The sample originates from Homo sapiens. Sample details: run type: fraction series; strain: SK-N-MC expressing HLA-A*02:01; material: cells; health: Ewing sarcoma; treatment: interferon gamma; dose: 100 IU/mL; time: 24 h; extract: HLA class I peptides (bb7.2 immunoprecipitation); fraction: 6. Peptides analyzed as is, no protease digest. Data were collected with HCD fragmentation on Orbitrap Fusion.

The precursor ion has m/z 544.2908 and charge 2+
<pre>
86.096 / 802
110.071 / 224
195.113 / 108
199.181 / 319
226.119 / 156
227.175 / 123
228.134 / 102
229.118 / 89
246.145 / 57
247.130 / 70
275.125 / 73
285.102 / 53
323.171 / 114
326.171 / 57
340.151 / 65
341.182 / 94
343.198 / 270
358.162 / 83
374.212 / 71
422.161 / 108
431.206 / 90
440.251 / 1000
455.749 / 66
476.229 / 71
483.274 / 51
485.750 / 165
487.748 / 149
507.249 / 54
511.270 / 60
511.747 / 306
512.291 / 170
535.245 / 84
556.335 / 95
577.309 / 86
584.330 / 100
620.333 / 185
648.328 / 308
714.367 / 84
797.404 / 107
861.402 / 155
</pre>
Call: ILM(+15.99)HHPPQV (prob. 99%)
Mods: oxidation on M3 | Theoretical neutral mass: 1086.5644 Da | Mass error: +2.4 ppm | Protein match: BTB/POZ domain-containing protein KCTD20 (KCTD20, Q7Z5Y7) | Protein positions: 391-399
Fragment annotation:
m/z 86.096: imm L/I
m/z 110.071: imm H
m/z 195.113: internal PP
m/z 199.181: a2
m/z 226.119: internal PQ
m/z 227.175: b2
m/z 228.134: y2-H2O
m/z 229.118: y2-NH3
m/z 246.145: y2
m/z 247.130: b4-H2O++
m/z 275.125: internal HH
m/z 285.102: internal M(+15.99)H
m/z 323.171: internal PPQ
m/z 326.171: y3-NH3
m/z 343.198: y3
m/z 374.212: b3
m/z 422.161: internal M(+15.99)HH
m/z 431.206: y7++
m/z 440.251: y4
m/z 455.749: y8-CH4SO++
m/z 483.274: a4
m/z 485.750: b8++
m/z 487.748: y8++
m/z 511.270: b4
m/z 512.291: precursor-CH4SO++
m/z 535.245: internal LM(+15.99)HH
m/z 577.309: y5
m/z 584.330: b5-CH4SO
m/z 620.333: a5
m/z 648.328: b5
m/z 714.367: y6
m/z 797.404: y7-CH4SO
m/z 861.402: y7